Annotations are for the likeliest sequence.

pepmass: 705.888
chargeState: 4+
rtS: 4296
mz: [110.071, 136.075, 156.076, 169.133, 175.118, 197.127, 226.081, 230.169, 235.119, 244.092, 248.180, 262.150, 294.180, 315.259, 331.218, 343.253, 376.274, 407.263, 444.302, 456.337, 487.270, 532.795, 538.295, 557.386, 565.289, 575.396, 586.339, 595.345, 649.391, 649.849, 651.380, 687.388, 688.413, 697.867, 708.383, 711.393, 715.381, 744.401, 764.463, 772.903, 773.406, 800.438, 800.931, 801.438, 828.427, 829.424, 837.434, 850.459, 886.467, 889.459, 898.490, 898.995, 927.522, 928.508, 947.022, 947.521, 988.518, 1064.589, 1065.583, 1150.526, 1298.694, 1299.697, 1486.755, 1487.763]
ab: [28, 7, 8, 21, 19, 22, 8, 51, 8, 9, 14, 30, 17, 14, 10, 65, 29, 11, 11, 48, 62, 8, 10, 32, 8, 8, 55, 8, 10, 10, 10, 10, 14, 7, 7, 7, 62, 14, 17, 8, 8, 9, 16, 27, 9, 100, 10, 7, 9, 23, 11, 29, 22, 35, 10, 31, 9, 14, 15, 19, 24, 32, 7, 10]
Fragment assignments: 829.424 -> b6; 487.270 -> b3; 715.381 -> b5; 586.339 -> b4; 230.169 -> intact tag; 1299.697 -> y10 M+1; 110.071 -> H immonium; 1298.694 -> y10; 197.127 -> internal-VP; 927.522 -> y7; 169.133 -> internal-VP-CO; 175.118 -> y1; 294.180 -> internal-VPP; 764.463 -> y6; 1064.589 -> y8; 407.263 -> internal-PPVI; 898.490 -> y15²⁺; 649.849 -> y10²⁺; 651.380 -> y5; 687.388 -> a5; 1487.763 -> y12 M+1; 947.022 -> y16²⁺; 538.295 -> y4; 800.438 -> y13²⁺; 244.092 -> internal-EN; 226.081 -> internal-EN-H2O; 595.345 -> internal-PPVIST; 532.795 -> y8²⁺; 235.119 -> internal-PH; 136.075 -> Y immonium; 1486.755 -> y12
Possible peptides:
  (tmt)-AADVENVPPVISTPHHYLISIYR (0.99)
Modifications: a TMT 6/10/11-plex tag on the N-terminus
Matched intensity: 54%
Bond coverage: 15 of 22
Neutral mass: 2819.523 Da
Residues the ladder does not order: A1-D3, P9-V10, S12-T13, P14-H15, S20-Y22

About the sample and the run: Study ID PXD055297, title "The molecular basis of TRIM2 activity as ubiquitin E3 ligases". Species in the dataset: Homo sapiens and Mus musculus. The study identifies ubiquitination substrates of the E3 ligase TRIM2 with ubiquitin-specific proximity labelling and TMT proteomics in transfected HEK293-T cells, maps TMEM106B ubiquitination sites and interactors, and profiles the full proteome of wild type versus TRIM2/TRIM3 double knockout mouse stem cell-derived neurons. Conditions of this sample: method: TMT isobaric labelling, high pH reversed-phase fractionation, nanoLC-MS/MS DDA; fraction: fraction 3. Enzyme: trypsin. Fragmentation technique: HCD.